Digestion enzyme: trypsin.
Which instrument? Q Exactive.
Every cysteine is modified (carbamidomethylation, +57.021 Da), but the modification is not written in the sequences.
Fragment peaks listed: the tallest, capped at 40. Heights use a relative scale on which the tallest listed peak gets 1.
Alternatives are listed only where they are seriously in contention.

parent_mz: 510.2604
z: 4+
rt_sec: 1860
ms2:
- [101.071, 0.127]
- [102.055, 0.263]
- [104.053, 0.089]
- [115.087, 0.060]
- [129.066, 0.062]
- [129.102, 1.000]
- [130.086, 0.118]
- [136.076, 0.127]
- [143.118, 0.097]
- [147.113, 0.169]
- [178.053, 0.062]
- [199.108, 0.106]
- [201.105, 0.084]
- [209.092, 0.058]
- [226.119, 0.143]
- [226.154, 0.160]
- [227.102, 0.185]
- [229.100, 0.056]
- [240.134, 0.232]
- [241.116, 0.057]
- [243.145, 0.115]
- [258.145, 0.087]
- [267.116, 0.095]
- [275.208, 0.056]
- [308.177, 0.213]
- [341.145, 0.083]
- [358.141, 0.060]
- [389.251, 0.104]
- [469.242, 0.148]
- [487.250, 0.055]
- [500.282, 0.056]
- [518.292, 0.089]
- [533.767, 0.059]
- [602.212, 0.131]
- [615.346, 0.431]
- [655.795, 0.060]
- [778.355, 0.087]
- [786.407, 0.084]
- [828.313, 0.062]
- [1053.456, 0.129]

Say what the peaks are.
129.10 y(1)-H2O; 615.35 y(5); 102.06 imm E; 240.13 b(2)-H2O; 308.18 y(5)++; 147.11 y(1); 469.24 b(8)++; 602.21 PMEED internal; 130.09 y(1)-NH3; 389.25 y(3); 104.05 imm M; 518.29 y(4); 258.15 b(2); 341.15 PEN internal; 358.14 EPM internal; 655.80 b(11)++; 533.77 b(9)++; 241.12 b(2)-NH3; 275.21 y(2); 500.28 y(4)-H2O

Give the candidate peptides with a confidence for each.
KEPKPEPMEEDLPENKK, 99%

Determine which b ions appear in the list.
b2, b8, b9 and b11.

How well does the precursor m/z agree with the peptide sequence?
Calc. m/z 510.2595, error +1.8 ppm.